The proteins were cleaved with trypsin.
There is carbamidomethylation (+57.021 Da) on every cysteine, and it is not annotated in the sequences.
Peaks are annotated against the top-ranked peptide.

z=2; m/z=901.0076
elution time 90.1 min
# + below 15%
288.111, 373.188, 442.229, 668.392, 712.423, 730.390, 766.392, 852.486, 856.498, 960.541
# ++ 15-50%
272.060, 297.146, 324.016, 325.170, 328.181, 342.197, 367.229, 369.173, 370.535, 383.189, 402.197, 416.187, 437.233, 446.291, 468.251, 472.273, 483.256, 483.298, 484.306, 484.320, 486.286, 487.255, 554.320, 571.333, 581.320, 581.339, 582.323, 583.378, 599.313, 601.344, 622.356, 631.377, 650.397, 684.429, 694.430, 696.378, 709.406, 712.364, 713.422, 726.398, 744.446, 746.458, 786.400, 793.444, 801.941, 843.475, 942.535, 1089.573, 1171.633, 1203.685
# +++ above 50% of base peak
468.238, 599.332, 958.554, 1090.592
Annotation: 446.291 -> y4 | 631.377 -> y6 | 958.554 -> y9 | 801.941 -> y15²⁺ | 328.181 -> b3 | 599.332 -> b6 | 712.423 -> b7 | 843.475 -> b8 | 942.535 -> b9 | 793.444 -> y15-NH3²⁺ | 468.251 -> b5-H2O | 581.320 -> b6-H2O | 684.429 -> a7
Possible identities: {"VVEGTILMVDLANSIVK": "very high"}
Chemical formula: C80H141N19O25S
Monoisotopic mass: 1800.0067 Da
Error: -3.3 ppm
Matched intensity: 26%
Backbone bonds with an ion: 8 of 16
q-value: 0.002
Measured neutral mass: 1800.001 Da